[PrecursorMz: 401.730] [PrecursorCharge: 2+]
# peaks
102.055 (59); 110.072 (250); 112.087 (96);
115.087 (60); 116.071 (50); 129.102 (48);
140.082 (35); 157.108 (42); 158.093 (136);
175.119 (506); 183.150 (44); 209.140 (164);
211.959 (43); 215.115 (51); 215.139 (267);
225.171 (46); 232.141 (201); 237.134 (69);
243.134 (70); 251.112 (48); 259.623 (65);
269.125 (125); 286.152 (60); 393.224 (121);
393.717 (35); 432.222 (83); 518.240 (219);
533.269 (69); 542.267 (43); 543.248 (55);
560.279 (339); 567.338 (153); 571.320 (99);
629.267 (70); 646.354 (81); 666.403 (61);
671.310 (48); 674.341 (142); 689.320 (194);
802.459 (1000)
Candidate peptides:
  RLATEGR | 98%
Modifications: none
Molecular formula: C32H59N13O11
Matched intensity: 44%
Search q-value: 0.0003
Protein's organism: Bacillus subtilis
Observed mass: 801.445 Da
Residues whose order the peaks leave open: A3-E5
Assigned peaks:
p+ 802.459
y1+ 175.119
y2+ 232.141
y1-NH3+ 158.093
b5+ 571.320
imm R-NH3 112.087
y6+ 646.354
y5+ 533.269
imm E 102.055
y2-NH3+ 215.115
y1-H2O+ 157.108

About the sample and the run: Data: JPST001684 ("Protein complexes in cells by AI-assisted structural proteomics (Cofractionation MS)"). This one is from Bacillus subtilis subsp. subtilis str. 168. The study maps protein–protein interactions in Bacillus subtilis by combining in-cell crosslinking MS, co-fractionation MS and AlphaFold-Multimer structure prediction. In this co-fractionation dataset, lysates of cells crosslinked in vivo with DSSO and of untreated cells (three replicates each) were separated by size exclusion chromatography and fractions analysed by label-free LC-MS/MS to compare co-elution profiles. The sample: strain: 168. The proteins had been digested by trypsin. The mass spectrometer used for acquisition was Q Exactive.